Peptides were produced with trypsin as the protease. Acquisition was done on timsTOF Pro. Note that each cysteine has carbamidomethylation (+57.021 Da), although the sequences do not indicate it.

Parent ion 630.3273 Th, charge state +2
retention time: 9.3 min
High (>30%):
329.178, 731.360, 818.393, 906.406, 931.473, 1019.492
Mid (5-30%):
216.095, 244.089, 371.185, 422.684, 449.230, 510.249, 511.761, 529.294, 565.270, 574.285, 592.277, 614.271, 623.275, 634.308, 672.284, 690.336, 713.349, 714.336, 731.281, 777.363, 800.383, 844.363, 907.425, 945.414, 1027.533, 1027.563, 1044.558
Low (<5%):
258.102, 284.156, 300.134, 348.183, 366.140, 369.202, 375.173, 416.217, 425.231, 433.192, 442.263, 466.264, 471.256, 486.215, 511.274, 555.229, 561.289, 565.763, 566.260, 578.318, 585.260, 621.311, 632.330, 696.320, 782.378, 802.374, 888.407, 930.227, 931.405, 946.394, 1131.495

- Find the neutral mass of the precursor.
  First m/z − 1.00728, then × 2: 1258.640 Da.

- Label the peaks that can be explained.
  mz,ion
731.360,y7
818.393,y8
329.178,b3
931.473,y9
1044.558,y10
634.308,y6
714.336,y7-17
529.294,b5
216.095,b2
800.383,y8-18
1027.533,y10-17
449.230,y4
713.349,y7-18
585.260,internal-PGQTSN
442.263,b4
348.183,y3
425.231,b4-17

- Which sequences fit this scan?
    SQLLSPGQTSNK - 0.99

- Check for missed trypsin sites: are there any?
  No missed cleavages.

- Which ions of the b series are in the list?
  b2, b3, b4 and b5.